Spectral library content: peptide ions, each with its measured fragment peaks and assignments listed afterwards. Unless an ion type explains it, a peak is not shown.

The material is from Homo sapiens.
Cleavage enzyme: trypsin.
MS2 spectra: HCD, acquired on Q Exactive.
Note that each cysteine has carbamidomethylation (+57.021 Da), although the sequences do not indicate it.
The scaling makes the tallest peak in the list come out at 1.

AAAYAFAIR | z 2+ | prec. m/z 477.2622
112.087 [0.19] = imm. R-NH3
115.086 [0.32] = a2+
120.081 [0.79] = imm. F
136.075 [0.80] = imm. Y
143.081 [0.23] = b2+
158.092 [0.44] = y1-NH3+
175.121 [1.00] = y1+
214.118 [0.08] = b3+
271.175 [0.08] = y2-NH3+
288.203 [0.16] = y2+
577.341 [0.14] = y5+
740.412 [0.10] = y6+
811.447 [0.10] = y7+
Probability correct: 98%

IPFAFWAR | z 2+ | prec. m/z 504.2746
112.087 [0.04] = imm. R-NH3
120.081 [0.45] = imm. F
158.093 [0.10] = y1-NH3+
159.091 [0.25] = imm. W
175.119 [0.45] = y1+
183.149 [0.17] = a2+
191.118 [0.08] = FA-CO internal
211.144 [0.18] = b2+
217.133 [0.50] = PF-CO internal
219.112 [0.09] = FA internal
229.129 [0.07] = y2-NH3+
245.128 [0.21] = PF internal
246.158 [0.04] = y2+
258.124 [0.04] = WA internal
306.161 [0.04] = FW-CO internal
316.166 [0.15] = PFA internal
334.155 [0.04] = FW internal
366.180 [0.04] = FAF internal
399.211 [0.03] = y6++
405.192 [0.02] = AFW internal
415.208 [0.06] = y3-NH3+
429.250 [0.03] = b4+
432.235 [0.12] = y3+
447.734 [1.00] = y7++
463.235 [0.04] = PFAF internal
562.275 [0.03] = y4-NH3+
579.303 [0.25] = y4+
650.340 [0.63] = y5+
797.409 [0.77] = y6+
894.460 [0.27] = y7+
Probability correct: 99%